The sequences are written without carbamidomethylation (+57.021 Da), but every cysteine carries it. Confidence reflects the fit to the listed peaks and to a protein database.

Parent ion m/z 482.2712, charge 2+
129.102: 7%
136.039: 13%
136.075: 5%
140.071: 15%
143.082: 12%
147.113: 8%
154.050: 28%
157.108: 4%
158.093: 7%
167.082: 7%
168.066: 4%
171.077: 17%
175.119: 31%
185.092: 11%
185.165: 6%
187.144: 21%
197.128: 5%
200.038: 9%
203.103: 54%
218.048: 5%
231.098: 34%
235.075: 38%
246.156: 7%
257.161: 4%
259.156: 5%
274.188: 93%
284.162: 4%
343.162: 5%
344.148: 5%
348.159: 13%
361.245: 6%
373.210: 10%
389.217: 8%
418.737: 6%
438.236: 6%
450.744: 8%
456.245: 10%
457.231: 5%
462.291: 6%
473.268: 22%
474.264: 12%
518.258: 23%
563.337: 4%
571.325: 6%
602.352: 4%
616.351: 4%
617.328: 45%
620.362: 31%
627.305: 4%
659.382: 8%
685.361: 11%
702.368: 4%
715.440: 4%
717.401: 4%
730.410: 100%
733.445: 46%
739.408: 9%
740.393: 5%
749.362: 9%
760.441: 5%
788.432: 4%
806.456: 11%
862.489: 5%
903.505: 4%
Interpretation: TELGTTTIK (confidence 0.99)
PTMs: none | Formula: C41H74N10O16 | Calculated mass: 962.5284 Da | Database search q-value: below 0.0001 | Order not fixed by the main ion series: T7-I8
Explained peaks: y_1-H2O 129.102, y_1 147.113, a_2 203.103, b_2 231.098, y_3 361.245, internal LGTT 373.210, y_4 462.291, precursor-H2O²⁺ 473.268, y_5 563.337, y_6-H2O 602.352, y_6 620.362, y_7-H2O 715.440, y_7 733.445, y_8 862.489
Likely interfering peptide: SM[Oxidation]LVEDVR/2 at m/z 482.74, with y_1 175.119, b_2 235.075, y_2 274.188, b_3 348.159, y_3 389.217, y_4 518.258, y_5 617.328, y_6 730.410

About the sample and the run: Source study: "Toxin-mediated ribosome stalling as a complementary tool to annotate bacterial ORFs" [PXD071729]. The sample originates from Mycobacterium tuberculosis H37Rv. Proteolysis was carried out with trypsin. Mass spectrometer: Orbitrap Eclipse.